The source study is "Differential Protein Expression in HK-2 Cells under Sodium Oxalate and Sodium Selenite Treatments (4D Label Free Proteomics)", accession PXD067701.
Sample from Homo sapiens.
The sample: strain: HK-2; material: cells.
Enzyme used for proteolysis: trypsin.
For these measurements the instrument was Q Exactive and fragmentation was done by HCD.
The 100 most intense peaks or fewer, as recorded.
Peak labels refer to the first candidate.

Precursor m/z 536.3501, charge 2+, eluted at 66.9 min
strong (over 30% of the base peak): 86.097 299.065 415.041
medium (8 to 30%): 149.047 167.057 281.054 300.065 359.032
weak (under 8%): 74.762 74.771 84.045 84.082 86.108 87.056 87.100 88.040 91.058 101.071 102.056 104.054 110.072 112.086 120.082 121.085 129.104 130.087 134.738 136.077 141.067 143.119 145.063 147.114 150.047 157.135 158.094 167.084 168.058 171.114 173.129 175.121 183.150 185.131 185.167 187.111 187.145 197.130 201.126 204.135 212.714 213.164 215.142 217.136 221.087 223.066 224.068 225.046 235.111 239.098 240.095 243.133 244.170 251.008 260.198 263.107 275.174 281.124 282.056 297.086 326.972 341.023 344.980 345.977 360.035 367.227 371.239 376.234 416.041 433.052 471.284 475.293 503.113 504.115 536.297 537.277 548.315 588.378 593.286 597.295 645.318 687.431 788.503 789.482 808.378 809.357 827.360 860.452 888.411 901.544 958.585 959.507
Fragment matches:
ion	m/z
y1 +K	147.114
y3 +GA	275.174
y5 +VT	475.293
y6 +L	588.378
y7 +V	687.431
y8 +T	788.503
y10 +GI	958.585
b2 +IG	171.114
y1-H2O	129.104
y1-NH3	130.087
y2-NH3	201.126
y10-NH3²⁺	471.284
a2	143.119
K-NH3 immonium	84.082
L/I immonium	86.097
L/I immonium+i	87.100
Best candidate: IGITVLVTGAK - 99%
PTMs: none
Chemical formula: C49H90N12O14
Matched intensity: 16%
Bond coverage: 8 of 10
Protein match: Acetoacetyl-CoA synthetase (AACS, Q86V21)
Position in protein: 373-383
Protein's organism: Homo sapiens
Precursor neutral mass: 1070.686 Da
Stretches of unproven order: V7-T8, G9-A10